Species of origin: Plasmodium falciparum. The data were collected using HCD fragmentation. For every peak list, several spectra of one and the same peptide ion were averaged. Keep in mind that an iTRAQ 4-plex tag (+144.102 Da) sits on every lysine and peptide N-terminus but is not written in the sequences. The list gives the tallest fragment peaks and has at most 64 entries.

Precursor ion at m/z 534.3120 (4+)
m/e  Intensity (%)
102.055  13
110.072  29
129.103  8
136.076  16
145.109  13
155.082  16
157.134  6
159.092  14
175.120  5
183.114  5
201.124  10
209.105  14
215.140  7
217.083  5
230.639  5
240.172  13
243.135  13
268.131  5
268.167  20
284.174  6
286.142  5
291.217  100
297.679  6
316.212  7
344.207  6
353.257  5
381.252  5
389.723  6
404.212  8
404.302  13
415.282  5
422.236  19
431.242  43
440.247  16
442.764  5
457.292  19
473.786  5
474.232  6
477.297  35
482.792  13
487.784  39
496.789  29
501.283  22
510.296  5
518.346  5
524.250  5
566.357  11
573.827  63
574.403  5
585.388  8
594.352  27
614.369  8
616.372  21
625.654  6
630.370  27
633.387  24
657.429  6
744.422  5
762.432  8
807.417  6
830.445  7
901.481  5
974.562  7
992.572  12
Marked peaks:
  102.06 immonium E
  110.07 immonium H
  145.11 cleaved tag
  155.08 internal PG
  159.09 immonium W
  215.14 internal TI
  230.64 y2-NH3++
  243.14 internal LE
  268.13 internal PST-H2O
  268.17 internal IPG
  286.14 internal PST
  291.22 y1
  297.68 b5++
  316.21 a3
  344.21 b3
  381.25 internal IPGL
  389.72 b7++
  431.24 b8-H2O++
  440.25 b8++
  457.29 b4
  477.30 y2
  487.78 b9-H2O++
  496.79 b9++
  510.30 internal PGLLE
  566.36 a5
  573.83 b11++
  594.35 b5
  630.37 b12++
  633.39 y4
  744.42 y5-H2O
  762.43 y5
  974.56 b9-H2O
  992.57 b9
Best match: GAALHPSTIPGLLEVGWK - high, 99%
Intensity explained: 70% | Backbone bonds with an ion: 12 of 17